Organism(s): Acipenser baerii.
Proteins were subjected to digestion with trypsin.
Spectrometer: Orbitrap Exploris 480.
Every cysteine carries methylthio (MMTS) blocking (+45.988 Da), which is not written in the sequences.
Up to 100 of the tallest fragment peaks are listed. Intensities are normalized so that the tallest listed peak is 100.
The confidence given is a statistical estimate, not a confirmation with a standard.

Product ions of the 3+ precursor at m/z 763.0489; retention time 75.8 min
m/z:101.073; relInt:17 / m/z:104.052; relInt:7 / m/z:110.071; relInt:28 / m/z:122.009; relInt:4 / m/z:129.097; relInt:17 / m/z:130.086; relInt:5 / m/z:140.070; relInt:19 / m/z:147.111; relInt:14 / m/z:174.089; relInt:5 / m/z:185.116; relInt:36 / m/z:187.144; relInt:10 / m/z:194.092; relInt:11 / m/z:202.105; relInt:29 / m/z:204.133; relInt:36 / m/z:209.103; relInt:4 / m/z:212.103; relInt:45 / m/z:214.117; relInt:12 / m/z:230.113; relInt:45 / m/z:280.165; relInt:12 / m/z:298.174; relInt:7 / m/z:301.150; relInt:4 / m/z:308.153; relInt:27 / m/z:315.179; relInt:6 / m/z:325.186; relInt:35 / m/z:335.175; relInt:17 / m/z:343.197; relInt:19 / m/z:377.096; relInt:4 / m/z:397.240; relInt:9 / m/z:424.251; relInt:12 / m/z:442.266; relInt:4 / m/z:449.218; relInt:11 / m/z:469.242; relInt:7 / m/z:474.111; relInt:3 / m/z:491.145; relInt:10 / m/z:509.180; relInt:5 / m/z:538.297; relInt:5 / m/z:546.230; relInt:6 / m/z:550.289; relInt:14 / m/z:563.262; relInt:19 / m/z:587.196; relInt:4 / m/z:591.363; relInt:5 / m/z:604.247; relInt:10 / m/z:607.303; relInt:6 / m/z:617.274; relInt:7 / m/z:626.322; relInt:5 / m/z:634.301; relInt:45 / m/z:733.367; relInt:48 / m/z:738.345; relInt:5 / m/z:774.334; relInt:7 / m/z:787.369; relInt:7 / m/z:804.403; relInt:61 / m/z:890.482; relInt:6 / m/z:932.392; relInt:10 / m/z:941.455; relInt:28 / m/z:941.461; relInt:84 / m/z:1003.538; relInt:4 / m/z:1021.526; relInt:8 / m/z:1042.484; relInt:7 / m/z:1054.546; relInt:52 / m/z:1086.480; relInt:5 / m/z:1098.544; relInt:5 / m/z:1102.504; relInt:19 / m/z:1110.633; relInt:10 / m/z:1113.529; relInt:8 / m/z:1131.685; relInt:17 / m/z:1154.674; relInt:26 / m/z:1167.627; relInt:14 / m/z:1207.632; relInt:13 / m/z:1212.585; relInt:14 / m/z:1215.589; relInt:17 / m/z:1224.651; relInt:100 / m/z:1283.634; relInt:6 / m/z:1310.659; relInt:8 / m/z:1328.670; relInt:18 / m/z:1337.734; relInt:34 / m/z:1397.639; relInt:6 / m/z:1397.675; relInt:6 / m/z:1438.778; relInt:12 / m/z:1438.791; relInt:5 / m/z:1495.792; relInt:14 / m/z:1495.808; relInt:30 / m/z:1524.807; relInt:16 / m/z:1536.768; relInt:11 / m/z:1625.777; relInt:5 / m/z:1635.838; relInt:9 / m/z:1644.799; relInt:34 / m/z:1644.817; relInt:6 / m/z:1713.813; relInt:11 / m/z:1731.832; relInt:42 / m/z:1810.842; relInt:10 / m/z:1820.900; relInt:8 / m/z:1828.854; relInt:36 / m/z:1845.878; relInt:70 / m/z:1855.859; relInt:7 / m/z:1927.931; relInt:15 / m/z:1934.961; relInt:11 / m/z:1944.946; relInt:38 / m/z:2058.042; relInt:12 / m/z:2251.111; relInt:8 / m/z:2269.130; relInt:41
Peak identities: 1224.651 is y12, 941.461 is y9, 1845.878 is y18, 804.403 is y8, 1054.546 is y10, 733.367 is y7, 634.301 is y6, 212.103 is b2-H2O, 230.113 is b2, 1731.832 is y17, 1944.946 is y19, 204.133 is y2, 1828.854 is y18-NH3, 325.186 is b3-H2O, 1337.734 is y13, 1644.799 is y16, 1495.808 is y15, 110.071 is imm H, 563.262 is y5, 343.197 is b3, 1102.504 is b11-H2O, 1328.670 is b13-H2O, 1215.589 is b12-H2O, 335.175 is y3, 1927.931 is y19-NH3, 1167.627 is y11, 147.111 is y1, 1207.632 is y12-NH3, 214.117 is VN internal, 1438.778 is y14, 424.251 is b4-H2O, 2058.042 is y20, 1536.768 is b15-H2O, 449.218 is y4, 1934.961 is b19-H2O, 1713.813 is y17-H2O, 932.392 is b9-H2O, 1635.838 is b16-H2O, 1820.900 is b18-H2O, 104.052 is imm M, 774.334 is b7-H2O, 787.369 is y8-NH3, 617.274 is y6-NH3, 546.230 is y5-NH3, 538.297 is b5-H2O, 130.086 is y1-NH3, 442.266 is b4, 301.150 is VNS internal, 209.103 is HA internal
Possible peptides:
- QTIVNSCGTIGLLHAVANNMGK (prob. 0.99)
Modified residues: only the fixed ones; Chemical formula: C95H163N29O30S3; Calculated monoisotopic mass: 2286.1283 Da; Explained intensity: 68%; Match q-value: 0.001; Observed mass: 2286.125 Da; Order not shown by the fragments: Q1-T2